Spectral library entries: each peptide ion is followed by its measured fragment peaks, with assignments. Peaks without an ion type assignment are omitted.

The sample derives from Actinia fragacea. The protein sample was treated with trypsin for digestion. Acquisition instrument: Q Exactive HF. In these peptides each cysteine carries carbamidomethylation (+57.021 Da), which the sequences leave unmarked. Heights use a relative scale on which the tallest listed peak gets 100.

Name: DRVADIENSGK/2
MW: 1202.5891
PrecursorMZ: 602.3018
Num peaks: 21
102.055 13 Imm-E
129.102 100 y1-H2O
130.086 38 y1-NH3
147.112 65 y1
204.134 68 y2
244.093 12 EN internal
255.108 21 b2-NH3
286.139 42 VAD internal
291.165 29 y3
405.208 17 y4
442.241 14 b4
534.248 11 y5
544.788 33 y10²⁺
557.265 55 b5
593.293 15 p-H2O²⁺
593.788 19 p-NH3²⁺
647.332 15 y6
670.350 20 b6
771.396 14 a7
799.391 44 b7
913.434 23 b8
Probability correct: 99%

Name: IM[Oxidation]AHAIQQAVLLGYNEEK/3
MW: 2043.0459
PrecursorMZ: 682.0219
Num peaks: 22
101.071 22 Imm-Q
104.053 15 Imm-M
129.102 16 y1-H2O
136.075 16 Imm-Y
244.092 9 NE internal
276.154 10 y2
391.203 19 b7²⁺
446.719 11 b8-NH3²⁺
455.232 64 b8²⁺
482.236 11 b9-NH3²⁺
490.750 70 b9²⁺
519.239 17 y4
540.258 11 b5
653.341 19 b6
739.322 100 y6
781.402 26 b7
852.406 63 y7
909.458 14 b8
965.490 56 y8
980.494 43 b9
1064.558 21 y9
1079.563 23 b10
Probability correct: 99%

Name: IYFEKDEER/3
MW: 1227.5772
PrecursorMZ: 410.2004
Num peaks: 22
102.055 6 Imm-E
120.081 92 Imm-F
136.075 100 Imm-Y
175.118 20 y1
249.123 24 FE-CO internal
249.159 30 a2
277.118 9 FE internal
283.143 41 YF-CO internal
304.161 23 y2
311.138 11 YF internal
330.152 5 y5-NH3²⁺
338.665 15 y5²⁺
394.181 16 y6-H2O²⁺
403.186 8 y6²⁺
433.202 21 y3
476.720 37 y7²⁺
548.229 43 y4
558.252 18 y8²⁺
676.323 59 y5
787.356 7 y6-H2O
805.366 57 y6
952.432 13 y7
Probability correct: 99%

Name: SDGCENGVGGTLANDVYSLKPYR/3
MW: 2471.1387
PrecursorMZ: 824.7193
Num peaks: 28
133.043 16 Imm-C(cam)
136.075 16 Imm-Y
175.118 20 y1
201.122 29 SL internal
203.065 15 b2
216.097 17 GGT internal
218.059 17 GC internal
260.087 13 b3
392.122 13 a4
420.116 13 b4
435.234 94 y3
563.329 34 y4
663.344 18 y11²⁺
676.411 15 y5
719.882 15 y12²⁺
763.444 35 y6
798.916 21 y14²⁺
799.423 27 y14²⁺ 13C
827.431 100 y15²⁺
876.963 21 y16²⁺
905.476 31 y17²⁺
926.506 62 y7
962.498 21 y18²⁺
1025.577 26 y8
1140.602 21 y9
1254.644 47 y10
1325.682 46 y11
1653.862 15 y15
Probability correct: 99%